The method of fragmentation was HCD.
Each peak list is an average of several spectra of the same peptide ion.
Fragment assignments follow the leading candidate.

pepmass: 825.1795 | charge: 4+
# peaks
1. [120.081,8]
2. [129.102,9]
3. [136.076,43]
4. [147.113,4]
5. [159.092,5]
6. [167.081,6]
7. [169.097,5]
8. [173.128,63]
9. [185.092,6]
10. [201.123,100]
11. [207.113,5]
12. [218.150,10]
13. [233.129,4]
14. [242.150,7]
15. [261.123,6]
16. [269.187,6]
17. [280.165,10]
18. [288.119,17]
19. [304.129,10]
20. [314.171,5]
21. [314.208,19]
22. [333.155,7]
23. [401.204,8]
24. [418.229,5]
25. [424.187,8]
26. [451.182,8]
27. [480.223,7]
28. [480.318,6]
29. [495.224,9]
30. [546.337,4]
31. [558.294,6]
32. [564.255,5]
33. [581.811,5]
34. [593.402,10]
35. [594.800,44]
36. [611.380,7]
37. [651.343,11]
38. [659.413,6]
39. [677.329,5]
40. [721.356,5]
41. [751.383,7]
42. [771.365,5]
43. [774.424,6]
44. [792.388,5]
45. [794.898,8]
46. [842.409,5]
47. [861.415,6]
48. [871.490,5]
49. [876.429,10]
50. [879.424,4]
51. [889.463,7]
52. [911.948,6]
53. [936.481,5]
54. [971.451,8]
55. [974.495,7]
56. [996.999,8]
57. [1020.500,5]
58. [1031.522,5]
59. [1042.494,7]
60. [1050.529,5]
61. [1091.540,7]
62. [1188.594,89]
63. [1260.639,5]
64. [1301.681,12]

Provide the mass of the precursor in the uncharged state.
First m/z − 1.00728, then × 4: 3296.689 Da.

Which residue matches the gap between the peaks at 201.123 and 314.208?
The step is 113.085; leucine or isoleucine (L/I) has residue mass 113.084 and matches it.

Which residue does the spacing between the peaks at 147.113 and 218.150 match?
The match is alanine (A): gap 71.037, residue mass 71.037.

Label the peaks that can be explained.
y1 +K (147.113) | y2 +A (218.150) | y4 +AE (418.229) | y6 +LK (659.413) | y8 +DD (889.463) | y9 +M (1020.500) | y10 +A (1091.540) | y11 +P (1188.594) | y11++ (594.800) | y12 +L (1301.681) | y12++ (651.343) | y14++ +AE (751.383) | y15++ +S (794.898) | y16++ +Y (876.429) | y17++ +A (911.948) | y19++ +GL (996.999) | b2 +TV (201.123) | b3 +I (314.208) | b6 +PSL (611.380) | b8 +PY (871.490) | y1-H2O (129.102) | y4-NH3 (401.204) | a2 (173.128) | int PS-H2O (167.081) | int PA (169.097) | int PS (185.092) | int PY-CO (233.129) | int GLA (242.150) | int PY (261.123) | int SAE (288.119) | int AEL (314.171) | int PYY (424.187) | int YSAE (451.182) | int PYYA (495.224) | int PSLPY (558.294) | int PSLPYY (721.356) | imm Y (136.076)

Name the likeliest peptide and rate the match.
  TVIPSLPYYASLGLAYSAELPAMDDLKAEAK (0.99)

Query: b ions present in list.
b2, b3, b6 and b8.